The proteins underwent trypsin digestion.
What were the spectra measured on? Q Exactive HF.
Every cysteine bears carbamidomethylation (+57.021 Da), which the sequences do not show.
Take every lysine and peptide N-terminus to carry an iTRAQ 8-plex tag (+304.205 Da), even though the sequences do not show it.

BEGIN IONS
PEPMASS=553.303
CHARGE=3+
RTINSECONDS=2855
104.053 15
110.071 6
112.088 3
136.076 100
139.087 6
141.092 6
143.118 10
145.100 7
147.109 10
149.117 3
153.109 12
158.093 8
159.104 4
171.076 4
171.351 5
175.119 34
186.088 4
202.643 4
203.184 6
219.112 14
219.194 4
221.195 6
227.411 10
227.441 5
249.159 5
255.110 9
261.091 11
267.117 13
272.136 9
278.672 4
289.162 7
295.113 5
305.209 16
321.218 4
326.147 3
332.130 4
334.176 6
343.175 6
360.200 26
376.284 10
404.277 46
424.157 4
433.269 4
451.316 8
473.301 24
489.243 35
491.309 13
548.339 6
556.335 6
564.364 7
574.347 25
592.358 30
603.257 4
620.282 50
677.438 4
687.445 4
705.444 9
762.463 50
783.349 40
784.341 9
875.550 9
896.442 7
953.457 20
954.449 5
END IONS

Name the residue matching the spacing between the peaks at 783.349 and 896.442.
The gap equals 113.093 and corresponds to leucine or isoleucine (L/I), which has a residue mass of 113.084.

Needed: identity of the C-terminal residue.
Arginine (R)

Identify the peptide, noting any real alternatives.
VSTLGLYMEANR [near certain, 99%]

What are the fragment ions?
104.053 [Imm-M], 112.088 [Imm-R-17], 136.076 [Imm-Y], 158.093 [y1-17], 175.119 [y1], 186.088 [internal-AN], 261.091 [internal-ME], 267.117 [internal-YM-28], 272.136 [y2-17], 289.162 [y2], 295.113 [internal-YM], 332.130 [internal-MEA], 334.176 [internal-GLY], 343.175 [y3-17], 360.200 [y3], 376.284 [a1], 404.277 [b1], 424.157 [internal-YME], 473.301 [b2-18], 489.243 [y4], 491.309 [b2], 564.364 [a3], 574.347 [b3-18], 592.358 [b3], 603.257 [y5-17], 620.282 [y5], 687.445 [b4-18], 705.444 [b4], 762.463 [b5], 783.349 [y6], 875.550 [b6], 896.442 [y7], 953.457 [y8]

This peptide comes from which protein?
Translation initiation factor eIF2B subunit gamma (EIF2B3, A0A452ESI9), residues 314 to 325.